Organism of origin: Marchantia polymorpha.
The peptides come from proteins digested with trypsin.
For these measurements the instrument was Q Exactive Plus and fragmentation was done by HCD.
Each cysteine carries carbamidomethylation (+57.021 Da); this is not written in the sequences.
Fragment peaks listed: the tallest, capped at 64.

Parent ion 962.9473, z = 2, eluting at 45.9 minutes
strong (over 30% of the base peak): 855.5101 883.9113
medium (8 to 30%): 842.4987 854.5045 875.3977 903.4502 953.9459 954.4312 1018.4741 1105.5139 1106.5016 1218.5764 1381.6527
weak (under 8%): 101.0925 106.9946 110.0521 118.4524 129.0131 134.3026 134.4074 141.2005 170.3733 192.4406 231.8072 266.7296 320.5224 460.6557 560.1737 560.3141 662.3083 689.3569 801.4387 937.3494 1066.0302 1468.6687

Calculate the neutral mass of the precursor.
1923.880 Da, obtained as 2 × (m/z − 1.00728).

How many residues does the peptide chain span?
It contains 17 residues.

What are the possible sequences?
SAPSNSYISDVDEQREK, probability 99%

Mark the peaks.
560.3141: y4; 662.3083: internal PSNSYI; 689.3569: y5; 875.3977: y15-NH3²⁺; 883.9113: y15²⁺; 903.4502: y7; 953.9459: prec-H2O²⁺; 954.4312: prec-NH3²⁺; 1018.4741: y8; 1105.5139: y9; 1218.5764: y10; 1381.6527: y11; 1468.6687: y12

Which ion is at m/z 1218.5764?
The peak at m/z 1218.5764 is the ion y10, which here means the last 10 residues (ISDVDEQREK), charge 1+.

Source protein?
Sulfite oxidase (AXG93_4101s1180, A0A176VCV4), residues 323 to 339; the same sequence is also encoded elsewhere (other genes: 1).